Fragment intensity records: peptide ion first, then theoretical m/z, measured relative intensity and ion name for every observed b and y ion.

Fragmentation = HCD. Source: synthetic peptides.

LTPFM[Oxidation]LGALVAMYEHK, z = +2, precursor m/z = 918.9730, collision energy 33
147.113 36 [y1]
215.139 16 [b2]
284.172 53 [y2]
413.214 16 [y3]
576.278 23 [y4]
707.318 18 [y5]
778.355 49 [y6]
811.907 8 [y14++]
877.424 38 [y7]
990.508 30 [y8]
1061.545 24 [y9]
1118.566 100 [y10]
1231.650 59 [y11]
1378.686 19 [y12]

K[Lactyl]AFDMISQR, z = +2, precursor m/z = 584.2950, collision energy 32
175.119 100 [y1]
252.150 1 [y4++]
272.160 37 [b2]
303.178 4 [y2]
390.210 26 [y3]
419.229 13 [b3]
503.294 16 [y4]
534.256 6 [b4]
634.334 28 [y5]
665.296 2 [b5]
749.361 34 [y6]
778.380 1 [b6]
865.412 1 [b7]
896.429 86 [y7]
967.467 47 [y8]

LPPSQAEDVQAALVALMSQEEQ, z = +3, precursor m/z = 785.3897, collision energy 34
147.076 89 [y1]
211.144 18 [b2]
276.119 13 [y2]
523.287 8 [b5]
533.220 10 [y4]
620.252 8 [y5]
723.367 15 [b7]
838.394 54 [b8]
937.463 60 [b9]
1065.521 23 [b10]
1136.558 26 [b11]
1207.595 100 [b12]
1320.679 20 [b13]

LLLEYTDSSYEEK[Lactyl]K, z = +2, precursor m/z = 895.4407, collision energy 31
147.113 10 [y1]
227.175 100 [b2]
340.259 20 [b3]
347.229 21 [y2]
469.302 9 [b4]
471.724 1 [y7++]
476.271 11 [y3]
605.314 16 [y4]
632.365 2 [b5]
661.293 1 [y10++]
733.413 1 [b6]
768.377 10 [y5]
782.357 1 [y12++]
838.899 1 [y13++]
855.409 6 [y6]
935.472 1 [b8]
942.441 16 [y7]
1057.468 23 [y8]
1158.516 30 [y9]
1185.567 1 [b10]
1321.579 28 [y10]
1450.622 16 [y11]
1563.706 9 [y12]
1676.790 1 [y13]

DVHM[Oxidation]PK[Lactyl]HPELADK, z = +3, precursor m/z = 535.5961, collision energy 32
147.113 65 [y1]
167.092 8 [y3++]
215.103 6 [b2]
262.140 17 [y2]
333.177 15 [y3]
336.682 42 [y6++]
352.162 38 [b3]
405.211 17 [y7++]
446.261 20 [y4]
467.216 15 [b7++]
499.197 27 [b4]
505.269 8 [y8++]
553.796 30 [y9++]
575.304 8 [y5]
580.264 7 [b9++]
627.313 18 [y10++]
636.806 2 [b10++]
672.356 100 [y6]
695.843 12 [y11++]
729.838 12 [b12++]
796.366 9 [b6]
809.415 6 [y7]
933.425 6 [b7]
1009.531 2 [y8]
1106.584 11 [y9]